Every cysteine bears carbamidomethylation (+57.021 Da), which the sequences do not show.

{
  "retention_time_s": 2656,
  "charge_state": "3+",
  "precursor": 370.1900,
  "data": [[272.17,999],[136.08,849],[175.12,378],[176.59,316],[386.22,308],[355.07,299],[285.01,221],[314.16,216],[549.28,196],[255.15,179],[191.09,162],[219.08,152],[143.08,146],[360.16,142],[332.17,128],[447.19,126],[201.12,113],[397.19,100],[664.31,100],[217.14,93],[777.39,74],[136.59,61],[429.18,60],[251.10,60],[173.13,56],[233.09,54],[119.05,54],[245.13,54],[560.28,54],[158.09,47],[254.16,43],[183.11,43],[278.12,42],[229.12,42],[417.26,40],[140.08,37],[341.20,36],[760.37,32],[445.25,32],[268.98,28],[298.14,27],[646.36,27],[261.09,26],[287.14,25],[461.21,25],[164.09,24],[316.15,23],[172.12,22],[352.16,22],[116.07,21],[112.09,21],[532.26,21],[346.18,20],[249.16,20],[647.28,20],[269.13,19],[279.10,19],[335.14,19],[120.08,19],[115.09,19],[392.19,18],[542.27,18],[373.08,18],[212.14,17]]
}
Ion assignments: {"175.12": "y1 +R", "272.17": "y2 +P", "136.59": "y2++", "386.22": "y3 +N", "549.28": "y4 +Y", "664.31": "y5 +D", "777.39": "y6 +L", "201.12": "b2 +IS", "332.17": "b3 +M", "445.25": "b4 +L", "560.28": "b5 +D", "158.09": "y1-NH3", "254.16": "y2-H2O", "255.15": "y2-NH3", "532.26": "y4-NH3", "760.37": "y6-NH3", "183.11": "b2-H2O", "314.16": "b3-H2O", "542.27": "b5-H2O", "173.13": "a2", "417.26": "a4", "191.09": "internal-SM-CO", "217.14": "internal-ML-CO", "219.08": "internal-SM", "229.12": "internal-LD", "245.13": "internal-ML", "278.12": "internal-YN", "360.16": "internal-MLD", "392.19": "internal-LDY", "447.19": "internal-SMLD", "112.09": "imm R-NH3", "136.08": "imm Y"}
Peptide: ISMLDYNPR
Confidence: 99%
Also possible: none
Mods: none; Chemical formula: C48H77N13O15S; Matched intensity: 72%; Protein: Noelin-2 (OLFM2, O95897); Observed mass: 1107.548 Da

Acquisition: Biological source: Homo sapiens. Method used for fragmentation: HCD.